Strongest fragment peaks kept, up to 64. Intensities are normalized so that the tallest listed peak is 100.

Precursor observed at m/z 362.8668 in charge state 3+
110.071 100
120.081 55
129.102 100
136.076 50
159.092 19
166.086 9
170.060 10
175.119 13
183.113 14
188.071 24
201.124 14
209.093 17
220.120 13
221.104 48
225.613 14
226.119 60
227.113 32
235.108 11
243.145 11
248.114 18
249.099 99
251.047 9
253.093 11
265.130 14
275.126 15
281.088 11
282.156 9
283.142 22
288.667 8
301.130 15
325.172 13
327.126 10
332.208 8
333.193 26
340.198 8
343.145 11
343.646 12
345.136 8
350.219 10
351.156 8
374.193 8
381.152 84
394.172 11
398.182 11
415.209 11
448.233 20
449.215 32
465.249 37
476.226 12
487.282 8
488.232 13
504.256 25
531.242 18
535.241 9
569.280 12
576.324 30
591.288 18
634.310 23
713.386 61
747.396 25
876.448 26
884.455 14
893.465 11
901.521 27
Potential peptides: {"LPYHHVIHA": 0.99}
Elemental formula: C52H75N15O11
Monoisotopic mass: 1085.5770 Da
Precursor error: +1.4 ppm
Explained intensity: 28%
Backbone bonds with an ion: 6 of 8
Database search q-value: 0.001
Organism: Homo sapiens
Stretches of unproven order: H5-V6, H8-A9
What each peak is: 110.071 = imm. H | 713.386 = y6 | 136.076 = imm. Y | 227.113 = y2 | 576.324 = y5 | 876.448 = y7 | 747.396 = b6 | 634.310 = internal PYHHV | 325.172 = y8^3 | 398.182 = internal PYH | 350.219 = internal HVI | 535.241 = internal PYHH | 288.667 = y5^2 | 374.193 = b6^2 | 340.198 = y3

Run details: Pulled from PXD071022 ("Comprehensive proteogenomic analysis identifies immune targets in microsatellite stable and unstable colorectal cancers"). Species: Homo sapiens. Recorded for this sample: material: primary tumor tissue (colon); clinical group: colorectal adenocarcinoma; extract: HLA class I peptides (W6/32 immunoprecipitation). Proteolytic digestion was not part of the sample preparation. Instrument used: Orbitrap Ascend.